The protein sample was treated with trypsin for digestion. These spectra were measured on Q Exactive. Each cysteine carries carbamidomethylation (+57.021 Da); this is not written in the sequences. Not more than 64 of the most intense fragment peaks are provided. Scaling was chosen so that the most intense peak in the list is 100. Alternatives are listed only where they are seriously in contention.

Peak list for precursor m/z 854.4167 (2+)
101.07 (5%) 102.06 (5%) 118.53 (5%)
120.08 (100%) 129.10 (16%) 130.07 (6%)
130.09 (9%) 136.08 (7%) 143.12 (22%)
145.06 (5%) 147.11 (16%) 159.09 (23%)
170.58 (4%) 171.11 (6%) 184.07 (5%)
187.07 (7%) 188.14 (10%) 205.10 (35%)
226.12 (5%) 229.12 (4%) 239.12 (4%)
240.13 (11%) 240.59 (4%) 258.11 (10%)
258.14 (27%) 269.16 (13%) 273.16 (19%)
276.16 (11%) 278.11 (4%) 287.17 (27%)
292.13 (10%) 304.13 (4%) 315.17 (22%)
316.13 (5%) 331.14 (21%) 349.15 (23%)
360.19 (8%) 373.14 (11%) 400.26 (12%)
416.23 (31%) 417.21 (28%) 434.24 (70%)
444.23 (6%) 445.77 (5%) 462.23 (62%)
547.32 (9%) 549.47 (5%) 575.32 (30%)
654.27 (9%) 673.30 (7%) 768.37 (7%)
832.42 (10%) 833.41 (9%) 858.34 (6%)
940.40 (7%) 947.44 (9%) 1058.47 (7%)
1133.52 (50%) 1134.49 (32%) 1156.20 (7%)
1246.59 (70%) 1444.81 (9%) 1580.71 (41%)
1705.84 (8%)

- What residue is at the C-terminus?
  Lysine [K].

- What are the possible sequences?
  FGSGILGEDAGELWEK (firm)

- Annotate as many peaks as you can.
  147.11: y1 | 276.16: y2 | 832.42: y7 | 205.10: b2 | 292.13: b3 | 349.15: b4 | 462.23: b5 | 575.32: b6 | 947.44: b10 | 1133.52: b12 | 1246.59: b13 | 129.10: y1-H2O | 130.09: y1-NH3 | 258.14: y2-H2O | 1058.47: y9-H2O | 331.14: b4-H2O | 444.23: b5-H2O | 434.24: a5 | 547.32: a6 | 143.12: int GI-CO | 145.06: int GS | 171.11: int GI | 187.07: int GE | 258.11: int AGE | 315.17: int GSGI | 316.13: int WE | 373.14: int GEDA | 102.06: imm. E | 120.08: imm. F | 159.09: imm. W

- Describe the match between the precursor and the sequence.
  m/z calculated: 854.4149. Resulting error: +2.2 ppm.

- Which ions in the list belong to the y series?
  y1, y2 and y7.

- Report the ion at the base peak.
  Assignment for m/z 120.08: imm. F, i.e. the immonium ion of phenylalanine.